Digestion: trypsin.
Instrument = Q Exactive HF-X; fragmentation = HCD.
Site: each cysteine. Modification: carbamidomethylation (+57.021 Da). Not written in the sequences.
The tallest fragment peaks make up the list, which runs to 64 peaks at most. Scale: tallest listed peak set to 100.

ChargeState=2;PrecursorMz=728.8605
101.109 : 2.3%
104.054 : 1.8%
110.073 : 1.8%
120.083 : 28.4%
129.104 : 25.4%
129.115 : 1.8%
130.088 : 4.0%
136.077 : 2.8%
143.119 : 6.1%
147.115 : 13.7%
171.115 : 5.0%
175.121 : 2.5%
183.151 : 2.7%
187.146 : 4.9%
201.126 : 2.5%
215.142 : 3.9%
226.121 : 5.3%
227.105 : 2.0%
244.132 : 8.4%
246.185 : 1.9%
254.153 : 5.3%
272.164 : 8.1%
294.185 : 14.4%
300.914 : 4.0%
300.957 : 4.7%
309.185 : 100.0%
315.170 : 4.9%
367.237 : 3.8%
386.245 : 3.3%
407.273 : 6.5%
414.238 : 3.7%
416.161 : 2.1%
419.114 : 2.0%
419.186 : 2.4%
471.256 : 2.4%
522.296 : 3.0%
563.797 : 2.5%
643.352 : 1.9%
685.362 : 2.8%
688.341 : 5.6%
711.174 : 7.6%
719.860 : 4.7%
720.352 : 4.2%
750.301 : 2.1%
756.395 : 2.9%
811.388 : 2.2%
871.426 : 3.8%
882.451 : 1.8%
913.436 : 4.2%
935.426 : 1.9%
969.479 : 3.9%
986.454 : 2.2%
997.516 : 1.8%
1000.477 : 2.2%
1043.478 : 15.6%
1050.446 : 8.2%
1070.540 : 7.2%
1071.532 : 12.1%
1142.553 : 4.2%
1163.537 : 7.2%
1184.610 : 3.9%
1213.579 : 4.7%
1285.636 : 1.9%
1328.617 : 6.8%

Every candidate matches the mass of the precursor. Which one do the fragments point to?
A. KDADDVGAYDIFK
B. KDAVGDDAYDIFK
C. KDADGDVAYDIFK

B = KDAVGDDAYDIFK. Series b and y, matched ions: 14 for A, 19 for B and 14 for C.

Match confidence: 99%
Interpreted peaks: 147.115 y1, 294.185 y2, 407.273 y3, 522.296 y4, 685.362 y5, 756.395 y6, 871.426 y7, 986.454 y8, 1043.478 y9, 1142.553 y10, 1213.579 y11, 1328.617 y12, 244.132 b2, 315.170 b3, 414.238 b4, 471.256 b5, 935.426 b9, 1050.446 b10, 1163.537 b11, 129.104 y1-H2O, 130.088 y1-NH3, 226.121 b2-H2O, 227.105 b2-NH3, 101.109 a1, 386.245 a4, 719.860 precursor-H2O²⁺, 720.352 precursor-NH3²⁺, 120.083 imm. F, 136.077 imm. Y